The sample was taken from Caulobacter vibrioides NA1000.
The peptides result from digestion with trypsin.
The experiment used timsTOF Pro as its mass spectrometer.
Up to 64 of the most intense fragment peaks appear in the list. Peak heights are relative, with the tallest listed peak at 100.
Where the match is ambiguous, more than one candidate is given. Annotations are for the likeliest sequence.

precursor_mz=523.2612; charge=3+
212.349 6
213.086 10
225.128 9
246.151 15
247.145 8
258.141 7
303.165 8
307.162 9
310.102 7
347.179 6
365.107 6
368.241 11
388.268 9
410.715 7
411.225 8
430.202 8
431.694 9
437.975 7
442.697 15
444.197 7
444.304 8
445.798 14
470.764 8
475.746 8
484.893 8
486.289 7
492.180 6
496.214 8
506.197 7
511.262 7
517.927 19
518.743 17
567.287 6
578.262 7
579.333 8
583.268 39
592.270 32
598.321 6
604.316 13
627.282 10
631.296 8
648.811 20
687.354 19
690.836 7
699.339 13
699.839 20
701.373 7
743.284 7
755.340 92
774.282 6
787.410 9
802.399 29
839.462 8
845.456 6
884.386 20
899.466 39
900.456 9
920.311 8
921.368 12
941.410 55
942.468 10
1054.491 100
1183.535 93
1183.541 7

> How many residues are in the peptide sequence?
Residue count: 15.

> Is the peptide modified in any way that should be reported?
No modification to report.

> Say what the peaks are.
m/z 627.282: y5
m/z 755.340: y7
m/z 884.386: y8
m/z 442.697: y8(2+)
m/z 941.410: y9
m/z 1054.491: y10
m/z 1183.535: y11
m/z 592.270: y11(2+)
m/z 648.811: y12(2+)
m/z 699.339: y13(2+)
m/z 518.743: y10-H2O(2+)
m/z 583.268: y11-H2O(2+)
m/z 699.839: y13(2+) M+1

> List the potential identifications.
  AVTIELGEGAEHDAR [near certain, 99%]

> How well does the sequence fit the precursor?
The error is -1.3 ppm, given a calculated m/z of 523.2619.

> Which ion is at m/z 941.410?
The signal at m/z 941.410 corresponds to y9, namely the last 9 residues (GEGAEHDAR), charge 1+.

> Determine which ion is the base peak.
What appears at m/z 1054.491 is y10, namely the last 10 residues (LGEGAEHDAR), charge 1+.

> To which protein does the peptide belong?
FMN reductase (CCNA_02358, A0A0H3CAG3), residues 4 to 18.